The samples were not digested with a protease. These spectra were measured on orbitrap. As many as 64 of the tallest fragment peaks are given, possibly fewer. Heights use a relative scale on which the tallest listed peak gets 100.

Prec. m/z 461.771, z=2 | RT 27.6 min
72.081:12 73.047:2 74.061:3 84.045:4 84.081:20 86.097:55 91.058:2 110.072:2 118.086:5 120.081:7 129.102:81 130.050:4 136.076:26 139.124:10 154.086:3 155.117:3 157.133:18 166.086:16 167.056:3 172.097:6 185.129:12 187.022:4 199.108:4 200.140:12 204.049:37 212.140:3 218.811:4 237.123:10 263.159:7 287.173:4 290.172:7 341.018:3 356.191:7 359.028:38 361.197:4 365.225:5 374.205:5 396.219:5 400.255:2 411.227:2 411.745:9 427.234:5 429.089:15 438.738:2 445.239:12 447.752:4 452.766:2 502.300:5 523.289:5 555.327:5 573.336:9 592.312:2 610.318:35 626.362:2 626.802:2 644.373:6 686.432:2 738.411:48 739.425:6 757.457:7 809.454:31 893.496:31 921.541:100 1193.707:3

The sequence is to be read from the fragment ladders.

Neutral precursor mass: 921.527 Da, from m/z 461.771 at charge 2+.

From the C-terminus, the y series, with water plus one proton (19.018) as its origin:
y1 166.086: +147.068 = F
y2 237.123: +71.037 = A
y3 365.225: +128.102 = K
y5 523.289: +158.064 = perhaps A + S, or G + T (order unknown)
y6 610.318: +87.029 = S
y7 738.411: +128.093 = K
y8 809.454: +71.043 = A
MH+ exceeds the last y ion by 113.08, corresponding to L/I

b-ion series, N-terminus onward, starting at 1.007 (a proton):
b2 185.129: +184.122 = perhaps A + L/I (order unknown)
b4 400.255: +215.126 = perhaps K + S (order unknown)
b(n) 757.457: +357.202 = a gap (residues unknown)
Whole peptide (MH+, less water) minus the last b ion: 147.07 = F

That gives LAKS<158.064>KAF; these steps do not settle the rest. Leu and Ile weigh the same, so both are written L.

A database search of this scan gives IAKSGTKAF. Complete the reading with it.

158.064 Da is GT, whose residues add up to 158.069.
Peptide mass: 921.528 Da (calculated).

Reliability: 99%
What each peak is: immonium T = 74.061; immonium K-NH3 = 84.081; immonium L/I = 86.097; immonium F = 120.081; a2 = 157.133; y1 = 166.086; b2 = 185.129; y2 = 237.123; internal AKS = 287.173; y7-NH3^2+ = 361.197; y3 = 365.225; internal KSGT = 374.205; y8-H2O^2+ = 396.219; b4 = 400.255; parent-H2O^2+ = 452.766; y5 = 523.289; y6-H2O = 592.312; y6 = 610.318; y7 = 738.411; b8 = 757.457; y8 = 809.454